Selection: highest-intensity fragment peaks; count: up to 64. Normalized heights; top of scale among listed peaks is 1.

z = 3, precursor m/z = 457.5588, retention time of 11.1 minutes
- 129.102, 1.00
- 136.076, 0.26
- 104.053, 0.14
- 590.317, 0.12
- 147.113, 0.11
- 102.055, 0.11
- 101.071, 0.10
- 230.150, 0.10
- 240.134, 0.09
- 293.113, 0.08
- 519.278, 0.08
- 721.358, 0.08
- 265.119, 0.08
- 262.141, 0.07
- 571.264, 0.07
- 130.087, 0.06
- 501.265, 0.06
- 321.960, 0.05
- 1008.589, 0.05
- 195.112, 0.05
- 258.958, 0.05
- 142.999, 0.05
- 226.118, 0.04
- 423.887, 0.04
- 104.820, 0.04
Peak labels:
  101.07 Imm-Q
  102.06 Imm-E
  104.05 Imm-M
  129.10 y1-H2O
  130.09 y1-NH3
  136.08 Imm-Y
  147.11 y1
  230.15 b2
  262.14 y2
  501.27 y4-H2O
  519.28 y4
  571.26 y9^2
  590.32 y5
  721.36 y6
Best hit: TKYEQMAEKDK (high, 99%)
Chemical formula: C58H95N15O21S | Error: -0.1 ppm | Bonds covered: 6 of 10 | Protein match: Uncharacterized protein LOC103524935 isoform X1 (LOC103524935, A0A1S3DUL1) | Protein positions: 276-286 | Measured neutral mass: 1369.655 Da

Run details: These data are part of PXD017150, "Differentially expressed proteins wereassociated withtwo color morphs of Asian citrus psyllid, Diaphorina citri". The sample under study is from Diaphorina citri. The study compares protein profiles of blue and non-blue (gray and yellow) color morphs of the Asian citrus psyllid, which differ in flight capacity and in how efficiently they transmit the Huanglongbing-associated bacterium. It also asks how infection with that bacterium changes the abundance of immunity-related proteins in each morph. Cleaved with trypsin. MS used: Q Exactive.